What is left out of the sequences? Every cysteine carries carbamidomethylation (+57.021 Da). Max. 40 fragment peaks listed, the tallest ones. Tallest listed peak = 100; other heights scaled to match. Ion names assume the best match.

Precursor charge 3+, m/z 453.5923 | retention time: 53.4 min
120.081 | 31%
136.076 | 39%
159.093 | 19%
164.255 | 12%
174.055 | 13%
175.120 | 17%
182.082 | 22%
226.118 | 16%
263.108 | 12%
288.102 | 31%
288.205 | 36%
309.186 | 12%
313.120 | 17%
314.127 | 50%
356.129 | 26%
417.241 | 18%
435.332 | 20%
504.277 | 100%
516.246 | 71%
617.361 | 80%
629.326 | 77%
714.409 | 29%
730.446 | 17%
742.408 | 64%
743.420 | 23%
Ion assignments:
175.120  y1 +R
288.205  y2 +I
417.241  y3 +E
504.277  y4 +S
617.361  y5 +L
309.186  y5^2
730.446  y6 +L
516.246  b4
629.326  b5 +L
742.408  b6 +L
Sequences that fit: {"RETELLLSEIR": "near certain, 99%"}
Modifications: none
Elemental formula: C58H103N17O20
Calculated mass: 1357.7565 Da
Matched intensity: 58%
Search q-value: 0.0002
Source protein: DNA, SC003 (AO090003000638, Q2UKW9)
Location: 202-212
Species: Aspergillus oryzae
Observed mass: 1357.755 Da

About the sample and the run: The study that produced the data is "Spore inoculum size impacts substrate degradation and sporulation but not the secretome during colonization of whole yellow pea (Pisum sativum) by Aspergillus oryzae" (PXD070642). The study covers Lathyrus oleraceus and Aspergillus oryzae RIB40. Experimental condition: material: aqueous extract of colonized pea; time: 7 days; medium: whole yellow pea (solid-state fermentation). The digest was prepared with trypsin. Spectra from Orbitrap Exploris 480.